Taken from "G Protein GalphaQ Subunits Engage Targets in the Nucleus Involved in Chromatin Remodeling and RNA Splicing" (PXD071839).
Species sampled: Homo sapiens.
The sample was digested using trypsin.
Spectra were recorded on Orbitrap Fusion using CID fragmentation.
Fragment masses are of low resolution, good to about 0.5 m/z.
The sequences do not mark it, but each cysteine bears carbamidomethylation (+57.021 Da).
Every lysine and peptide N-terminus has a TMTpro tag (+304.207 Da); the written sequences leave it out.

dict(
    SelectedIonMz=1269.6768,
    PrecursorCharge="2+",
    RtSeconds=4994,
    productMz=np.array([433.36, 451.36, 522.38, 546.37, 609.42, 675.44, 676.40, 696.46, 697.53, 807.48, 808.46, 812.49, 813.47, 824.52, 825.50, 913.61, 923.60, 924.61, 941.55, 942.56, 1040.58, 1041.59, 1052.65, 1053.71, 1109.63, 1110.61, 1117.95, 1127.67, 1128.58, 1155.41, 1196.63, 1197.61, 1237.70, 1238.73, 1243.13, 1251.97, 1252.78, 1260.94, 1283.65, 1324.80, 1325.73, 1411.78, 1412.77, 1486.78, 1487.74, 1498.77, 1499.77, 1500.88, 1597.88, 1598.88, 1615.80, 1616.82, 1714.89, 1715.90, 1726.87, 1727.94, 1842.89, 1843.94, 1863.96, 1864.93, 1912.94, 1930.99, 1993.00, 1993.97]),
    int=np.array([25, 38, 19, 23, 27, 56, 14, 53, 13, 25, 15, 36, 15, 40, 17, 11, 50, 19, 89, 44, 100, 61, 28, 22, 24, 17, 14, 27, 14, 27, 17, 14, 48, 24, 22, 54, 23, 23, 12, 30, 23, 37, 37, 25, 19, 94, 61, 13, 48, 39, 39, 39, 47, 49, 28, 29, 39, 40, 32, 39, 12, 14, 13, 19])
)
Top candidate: QIEHEVSSSGQEVQSSAK, probability 99%
Modifications: only the fixed ones; Chemical formula: C94[13C]14H178N26[15N]4O39; Error: +6.8 ppm; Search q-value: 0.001; Organism: Homo sapiens; Neutral mass: 2537.339 Da
Annotation:
b1 or y1-H2O 433.36
y1 451.36
y2 522.38
b2 546.37
y3 609.42
b3 675.44
b3 13C 676.40
y4 696.46
y4 13C 697.53
y5-NH3 807.48
y5-NH3 13C 808.46
b4 812.49
b4 13C 813.47
y5 824.52
y5 13C 825.50
a5 913.61
y6 923.60
b5 941.55
b5 13C 942.56
b6 1040.58
b6 13C 1041.59
y7 1052.65
b7-H2O 1109.63
b7 1127.67
b7 13C 1128.58
b8-H2O 1196.63
y9 1237.70
y9 13C 1238.73
prec-H2O++ 1260.94
b9-H2O 1283.65
y10 1324.80
y10 13C 1325.73
y11 1411.78
y11 13C 1412.77
b11 1486.78
b11 13C 1487.74
y12 1498.77
y12 13C 1499.77
y13 1597.88
y13 13C 1598.88
b12 1615.80
b12 13C 1616.82
b13 1714.89
b13 13C 1715.90
y14 1726.87
y14 13C 1727.94
b14 1842.89
b14 13C 1843.94
y15 1863.96
y15 13C 1864.93
b15-NH3 1912.94
y16 1993.00
y16 13C 1993.97